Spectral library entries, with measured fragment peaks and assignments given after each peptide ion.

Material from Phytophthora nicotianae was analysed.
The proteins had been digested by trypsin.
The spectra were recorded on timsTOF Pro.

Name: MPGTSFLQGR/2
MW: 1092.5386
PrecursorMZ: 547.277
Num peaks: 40
314.114 35
335.170 30
387.172 29 b4
391.714 44
410.219 20
489.233 18
532.274 125
536.250 19
537.731 26
538.266 109
562.328 18
564.265 42
575.301 23
592.316 21
620.353 84 y5
663.349 19
669.330 107
693.282 44
707.387 214 y6
714.390 24
722.373 19
774.424 21
782.414 72
808.431 219 y7
821.445 55
847.426 39
865.456 497 y8
866.556 25
892.528 41
902.436 18
921.405 24
944.480 226
954.465 38
962.510 999 y9
965.482 25
982.485 56
1076.532 49
1094.527 471
1266.490 32
1394.687 25
Estimated confidence: secure, 99%